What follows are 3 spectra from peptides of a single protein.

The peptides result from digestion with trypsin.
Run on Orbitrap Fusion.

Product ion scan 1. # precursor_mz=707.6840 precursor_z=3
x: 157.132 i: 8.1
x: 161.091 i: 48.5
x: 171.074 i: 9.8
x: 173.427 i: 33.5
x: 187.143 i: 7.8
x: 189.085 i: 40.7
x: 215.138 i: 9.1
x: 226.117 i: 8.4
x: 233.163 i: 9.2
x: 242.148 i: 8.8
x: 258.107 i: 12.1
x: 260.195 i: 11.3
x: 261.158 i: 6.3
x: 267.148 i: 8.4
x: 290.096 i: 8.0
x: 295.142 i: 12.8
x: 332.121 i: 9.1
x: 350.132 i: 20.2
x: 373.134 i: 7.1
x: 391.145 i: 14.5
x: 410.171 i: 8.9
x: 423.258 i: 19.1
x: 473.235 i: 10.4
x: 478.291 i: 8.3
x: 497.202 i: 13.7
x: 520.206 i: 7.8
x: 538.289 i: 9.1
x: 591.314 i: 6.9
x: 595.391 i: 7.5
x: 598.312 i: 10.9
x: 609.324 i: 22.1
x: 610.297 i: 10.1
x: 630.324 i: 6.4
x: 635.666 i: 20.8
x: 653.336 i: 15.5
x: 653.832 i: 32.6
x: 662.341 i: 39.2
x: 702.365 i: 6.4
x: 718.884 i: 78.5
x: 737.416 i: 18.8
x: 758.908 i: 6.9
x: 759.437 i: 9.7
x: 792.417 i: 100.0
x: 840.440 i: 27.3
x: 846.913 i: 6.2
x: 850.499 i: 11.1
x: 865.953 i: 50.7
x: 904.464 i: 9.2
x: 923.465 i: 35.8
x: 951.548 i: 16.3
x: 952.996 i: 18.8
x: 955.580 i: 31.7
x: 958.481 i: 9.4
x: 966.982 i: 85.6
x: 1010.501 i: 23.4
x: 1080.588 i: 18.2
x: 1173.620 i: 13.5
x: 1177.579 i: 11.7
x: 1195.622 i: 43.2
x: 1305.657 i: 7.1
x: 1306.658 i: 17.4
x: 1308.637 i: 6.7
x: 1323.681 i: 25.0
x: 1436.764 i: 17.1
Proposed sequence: TSSDFFLQDETLKADYLK
Match probability: 99%
Assigned peaks:
x: 157.132 i: 8.1 label: ?
x: 161.091 i: 48.5 label: a2
x: 171.074 i: 9.8 label: b2-18
x: 173.427 i: 33.5 label: ?
x: 187.143 i: 7.8 label: internal-TL-28
x: 189.085 i: 40.7 label: b2
x: 215.138 i: 9.1 label: internal-TL
x: 226.117 i: 8.4 label: ?
x: 233.163 i: 9.2 label: internal-FL-28
x: 242.148 i: 8.8 label: internal-LQ
x: 258.107 i: 12.1 label: b3-18
x: 260.195 i: 11.3 label: y2
x: 261.158 i: 6.3 label: internal-FL
x: 267.148 i: 8.4 label: internal-FF-28
x: 290.096 i: 8.0 label: internal-SSD
x: 295.142 i: 12.8 label: internal-FF
x: 332.121 i: 9.1 label: internal-SDF-18
x: 350.132 i: 20.2 label: internal-SDF
x: 373.134 i: 7.1 label: b4-18
x: 391.145 i: 14.5 label: b4
x: 410.171 i: 8.9 label: internal-DFF
x: 423.258 i: 19.1 label: y3
x: 473.235 i: 10.4 label: ?
x: 478.291 i: 8.3 label: ?
x: 497.202 i: 13.7 label: internal-SDFF
x: 520.206 i: 7.8 label: b5-18
x: 538.289 i: 9.1 label: y4
x: 591.314 i: 6.9 label: y5-18
x: 595.391 i: 7.5 label: ?
x: 598.312 i: 10.9 label: y10(2+)
x: 609.324 i: 22.1 label: y5
x: 610.297 i: 10.1 label: ?
x: 630.324 i: 6.4 label: ?
x: 635.666 i: 20.8 label: ?
x: 653.336 i: 15.5 label: y11-18(2+)
x: 653.832 i: 32.6 label: y11-17(2+)
x: 662.341 i: 39.2 label: y11(2+)
x: 702.365 i: 6.4 label: ?
x: 718.884 i: 78.5 label: y12(2+)
x: 737.416 i: 18.8 label: y6
x: 758.908 i: 6.9 label: ?
x: 759.437 i: 9.7 label: ?
x: 792.417 i: 100.0 label: y13(2+)
x: 840.440 i: 27.3 label: ?
x: 846.913 i: 6.2 label: ?
x: 850.499 i: 11.1 label: y7
x: 865.953 i: 50.7 label: y14(2+)
x: 904.464 i: 9.2 label: ?
x: 923.465 i: 35.8 label: y15(2+)
x: 951.548 i: 16.3 label: y8
x: 952.996 i: 18.8 label: ?
x: 955.580 i: 31.7 label: ?
x: 958.481 i: 9.4 label: y16-17(2+)
x: 966.982 i: 85.6 label: y16(2+)
x: 1010.501 i: 23.4 label: y17(2+)
x: 1080.588 i: 18.2 label: y9
x: 1173.620 i: 13.5 label: ?
x: 1177.579 i: 11.7 label: ?
x: 1195.622 i: 43.2 label: y10
x: 1305.657 i: 7.1 label: y11-18
x: 1306.658 i: 17.4 label: y11-17
x: 1308.637 i: 6.7 label: ?
x: 1323.681 i: 25.0 label: y11
x: 1436.764 i: 17.1 label: y12

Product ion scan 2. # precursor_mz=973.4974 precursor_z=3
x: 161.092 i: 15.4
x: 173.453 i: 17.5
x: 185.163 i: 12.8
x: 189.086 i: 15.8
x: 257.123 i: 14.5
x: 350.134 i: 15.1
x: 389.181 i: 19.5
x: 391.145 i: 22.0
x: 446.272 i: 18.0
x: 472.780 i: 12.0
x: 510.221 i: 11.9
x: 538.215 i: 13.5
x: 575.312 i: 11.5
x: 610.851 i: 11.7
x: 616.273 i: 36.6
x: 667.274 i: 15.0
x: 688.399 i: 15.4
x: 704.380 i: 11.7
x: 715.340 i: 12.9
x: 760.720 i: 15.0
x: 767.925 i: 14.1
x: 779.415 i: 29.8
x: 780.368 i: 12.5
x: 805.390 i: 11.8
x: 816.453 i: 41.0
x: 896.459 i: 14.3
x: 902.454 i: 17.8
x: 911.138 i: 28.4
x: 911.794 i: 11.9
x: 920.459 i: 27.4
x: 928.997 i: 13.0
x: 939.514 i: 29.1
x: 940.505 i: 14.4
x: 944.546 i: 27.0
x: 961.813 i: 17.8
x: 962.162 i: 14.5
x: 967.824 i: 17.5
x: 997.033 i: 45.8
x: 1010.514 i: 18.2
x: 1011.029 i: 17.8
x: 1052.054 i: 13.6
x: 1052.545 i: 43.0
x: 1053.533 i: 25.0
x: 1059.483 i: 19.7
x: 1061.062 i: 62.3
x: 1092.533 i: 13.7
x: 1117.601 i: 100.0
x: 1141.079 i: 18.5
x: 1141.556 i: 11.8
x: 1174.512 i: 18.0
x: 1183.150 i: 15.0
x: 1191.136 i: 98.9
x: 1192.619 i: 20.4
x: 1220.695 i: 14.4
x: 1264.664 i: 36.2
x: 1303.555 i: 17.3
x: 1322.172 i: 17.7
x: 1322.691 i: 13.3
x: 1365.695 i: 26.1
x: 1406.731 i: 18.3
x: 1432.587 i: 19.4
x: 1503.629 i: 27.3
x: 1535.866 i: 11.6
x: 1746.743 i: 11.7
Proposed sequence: TSSDFFLQDETLKADYLKQLEATVR
Match probability: 99%
Assigned peaks:
x: 161.092 i: 15.4 label: a2
x: 173.453 i: 17.5 label: ?
x: 185.163 i: 12.8 label: ?
x: 189.086 i: 15.8 label: b2
x: 257.123 i: 14.5 label: ?
x: 350.134 i: 15.1 label: internal-SDF
x: 389.181 i: 19.5 label: ?
x: 391.145 i: 22.0 label: b4
x: 446.272 i: 18.0 label: y4
x: 472.780 i: 12.0 label: y8(2+)
x: 510.221 i: 11.9 label: a5
x: 538.215 i: 13.5 label: b5
x: 575.312 i: 11.5 label: y5
x: 610.851 i: 11.7 label: y10(2+)
x: 616.273 i: 36.6 label: ?
x: 667.274 i: 15.0 label: b6-18
x: 688.399 i: 15.4 label: y6
x: 704.380 i: 11.7 label: ?
x: 715.340 i: 12.9 label: ?
x: 760.720 i: 15.0 label: ?
x: 767.925 i: 14.1 label: y13(2+)
x: 779.415 i: 29.8 label: ?
x: 780.368 i: 12.5 label: ?
x: 805.390 i: 11.8 label: ?
x: 816.453 i: 41.0 label: y7
x: 896.459 i: 14.3 label: ?
x: 902.454 i: 17.8 label: ?
x: 911.138 i: 28.4 label: ?
x: 911.794 i: 11.9 label: ?
x: 920.459 i: 27.4 label: ?
x: 928.997 i: 13.0 label: ?
x: 939.514 i: 29.1 label: y16(2+)
x: 940.505 i: 14.4 label: ?
x: 944.546 i: 27.0 label: y8
x: 961.813 i: 17.8 label: ?
x: 962.162 i: 14.5 label: ?
x: 967.824 i: 17.5 label: prec-17(3+)
x: 997.033 i: 45.8 label: y17(2+)
x: 1010.514 i: 18.2 label: ?
x: 1011.029 i: 17.8 label: ?
x: 1052.054 i: 13.6 label: y18-18(2+)
x: 1052.545 i: 43.0 label: y18-17(2+)
x: 1053.533 i: 25.0 label: ?
x: 1059.483 i: 19.7 label: ?
x: 1061.062 i: 62.3 label: y18(2+)
x: 1092.533 i: 13.7 label: ?
x: 1117.601 i: 100.0 label: y19(2+)
x: 1141.079 i: 18.5 label: ?
x: 1141.556 i: 11.8 label: ?
x: 1174.512 i: 18.0 label: ?
x: 1183.150 i: 15.0 label: ?
x: 1191.136 i: 98.9 label: y20(2+)
x: 1192.619 i: 20.4 label: ?
x: 1220.695 i: 14.4 label: y10
x: 1264.664 i: 36.2 label: y21(2+)
x: 1303.555 i: 17.3 label: ?
x: 1322.172 i: 17.7 label: y22(2+)
x: 1322.691 i: 13.3 label: ?
x: 1365.695 i: 26.1 label: y23(2+)
x: 1406.731 i: 18.3 label: ?
x: 1432.587 i: 19.4 label: ?
x: 1503.629 i: 27.3 label: ?
x: 1535.866 i: 11.6 label: ?
x: 1746.743 i: 11.7 label: ?

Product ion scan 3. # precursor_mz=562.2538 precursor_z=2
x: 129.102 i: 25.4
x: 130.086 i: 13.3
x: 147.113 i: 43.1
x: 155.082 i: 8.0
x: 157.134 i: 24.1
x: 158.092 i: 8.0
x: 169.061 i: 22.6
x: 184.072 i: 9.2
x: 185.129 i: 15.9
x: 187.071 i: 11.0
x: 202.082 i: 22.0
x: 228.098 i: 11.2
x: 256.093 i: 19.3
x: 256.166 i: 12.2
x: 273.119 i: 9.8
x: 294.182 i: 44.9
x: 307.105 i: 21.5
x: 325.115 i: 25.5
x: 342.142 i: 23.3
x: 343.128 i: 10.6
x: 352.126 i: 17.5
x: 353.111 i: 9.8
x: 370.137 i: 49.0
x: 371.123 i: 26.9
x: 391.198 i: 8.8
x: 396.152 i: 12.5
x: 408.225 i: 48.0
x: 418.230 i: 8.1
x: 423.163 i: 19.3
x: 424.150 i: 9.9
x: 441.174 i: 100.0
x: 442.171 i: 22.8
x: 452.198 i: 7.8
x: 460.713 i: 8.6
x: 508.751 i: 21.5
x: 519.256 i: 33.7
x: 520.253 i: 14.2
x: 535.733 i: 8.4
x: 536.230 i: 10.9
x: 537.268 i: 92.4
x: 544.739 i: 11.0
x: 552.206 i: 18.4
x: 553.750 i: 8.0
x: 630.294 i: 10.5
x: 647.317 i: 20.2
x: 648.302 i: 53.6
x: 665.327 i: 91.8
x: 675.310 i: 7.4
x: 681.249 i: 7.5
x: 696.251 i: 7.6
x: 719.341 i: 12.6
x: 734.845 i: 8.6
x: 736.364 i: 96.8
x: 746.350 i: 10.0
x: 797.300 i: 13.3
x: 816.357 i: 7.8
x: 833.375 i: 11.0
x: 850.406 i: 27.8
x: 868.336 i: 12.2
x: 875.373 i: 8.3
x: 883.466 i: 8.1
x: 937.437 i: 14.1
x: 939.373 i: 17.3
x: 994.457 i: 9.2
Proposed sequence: EGSNAQENFK
Match probability: 99%
Assigned peaks:
x: 129.102 i: 25.4 label: y1-18
x: 130.086 i: 13.3 label: y1-17
x: 147.113 i: 43.1 label: y1
x: 155.082 i: 8.0 label: ?
x: 157.134 i: 24.1 label: ?
x: 158.092 i: 8.0 label: ?
x: 169.061 i: 22.6 label: b2-18
x: 184.072 i: 9.2 label: internal-SN-18
x: 185.129 i: 15.9 label: ?
x: 187.071 i: 11.0 label: b2
x: 202.082 i: 22.0 label: internal-SN
x: 228.098 i: 11.2 label: ?
x: 256.093 i: 19.3 label: b3-18
x: 256.166 i: 12.2 label: ?
x: 273.119 i: 9.8 label: internal-SNA
x: 294.182 i: 44.9 label: y2
x: 307.105 i: 21.5 label: ?
x: 325.115 i: 25.5 label: ?
x: 342.142 i: 23.3 label: ?
x: 343.128 i: 10.6 label: ?
x: 352.126 i: 17.5 label: ?
x: 353.111 i: 9.8 label: ?
x: 370.137 i: 49.0 label: b4-18
x: 371.123 i: 26.9 label: b4-17
x: 391.198 i: 8.8 label: y3-17
x: 396.152 i: 12.5 label: ?
x: 408.225 i: 48.0 label: y3
x: 418.230 i: 8.1 label: ?
x: 423.163 i: 19.3 label: ?
x: 424.150 i: 9.9 label: ?
x: 441.174 i: 100.0 label: b5-18
x: 442.171 i: 22.8 label: ?
x: 452.198 i: 7.8 label: ?
x: 460.713 i: 8.6 label: y8-17(2+)
x: 508.751 i: 21.5 label: ?
x: 519.256 i: 33.7 label: y4-18
x: 520.253 i: 14.2 label: ?
x: 535.733 i: 8.4 label: ?
x: 536.230 i: 10.9 label: ?
x: 537.268 i: 92.4 label: y4
x: 544.739 i: 11.0 label: ?
x: 552.206 i: 18.4 label: ?
x: 553.750 i: 8.0 label: ?
x: 630.294 i: 10.5 label: ?
x: 647.317 i: 20.2 label: y5-18
x: 648.302 i: 53.6 label: y5-17
x: 665.327 i: 91.8 label: y5
x: 675.310 i: 7.4 label: ?
x: 681.249 i: 7.5 label: ?
x: 696.251 i: 7.6 label: ?
x: 719.341 i: 12.6 label: y6-17
x: 734.845 i: 8.6 label: ?
x: 736.364 i: 96.8 label: y6
x: 746.350 i: 10.0 label: ?
x: 797.300 i: 13.3 label: ?
x: 816.357 i: 7.8 label: ?
x: 833.375 i: 11.0 label: y7-17
x: 850.406 i: 27.8 label: y7
x: 868.336 i: 12.2 label: ?
x: 875.373 i: 8.3 label: ?
x: 883.466 i: 8.1 label: ?
x: 937.437 i: 14.1 label: y8
x: 939.373 i: 17.3 label: ?
x: 994.457 i: 9.2 label: y9
Probably mixed in: ALAATDGDM[Oxidation]DK (2+, m/z 562.25): b2 185.129, b3 256.166, y6 696.251, y7 797.300, y8 868.336, y9 939.373

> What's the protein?
Zinc-ribbon domain-containing protein (WMQ36_23885, A0ABV1DFN5, Enterocloster hominis).

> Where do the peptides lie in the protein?
EGSNAQENFK (318-327), TSSDFFLQDETLKADYLK (367-384), TSSDFFLQDETLKADYLKQLEATVR (367-391).

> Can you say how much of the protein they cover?
35 of 653 residues; coverage 5%.